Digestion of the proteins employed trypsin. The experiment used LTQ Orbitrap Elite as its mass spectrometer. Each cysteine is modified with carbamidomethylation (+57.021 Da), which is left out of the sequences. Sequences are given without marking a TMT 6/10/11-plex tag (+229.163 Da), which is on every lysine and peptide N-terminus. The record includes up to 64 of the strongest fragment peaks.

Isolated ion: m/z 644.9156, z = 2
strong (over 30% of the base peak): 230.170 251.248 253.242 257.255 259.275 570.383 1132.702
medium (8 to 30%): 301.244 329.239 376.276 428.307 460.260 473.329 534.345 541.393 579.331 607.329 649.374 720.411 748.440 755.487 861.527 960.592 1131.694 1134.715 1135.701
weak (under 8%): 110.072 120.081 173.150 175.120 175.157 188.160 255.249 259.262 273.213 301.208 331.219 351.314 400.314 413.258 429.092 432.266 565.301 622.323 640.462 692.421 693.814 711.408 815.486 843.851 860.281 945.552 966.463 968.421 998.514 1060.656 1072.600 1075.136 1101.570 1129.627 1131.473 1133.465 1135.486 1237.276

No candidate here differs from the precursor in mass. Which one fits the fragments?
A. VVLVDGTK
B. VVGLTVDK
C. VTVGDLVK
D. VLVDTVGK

Select A (VVLVDGTK). b and y ions matched in the spectrum: 11 for A, 5 for B, 3 for C and 5 for D.

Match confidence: confident
Fragment ions: y1 at 376.276; y3 at 534.345; y4 at 649.374; y5 at 748.440; y6 at 861.527; y7 at 960.592; b1 at 329.239; b2 at 428.307; b3 at 541.393; b4 at 640.462; b5 at 755.487; a1 at 301.244; a2 at 400.314; whole tag at 230.170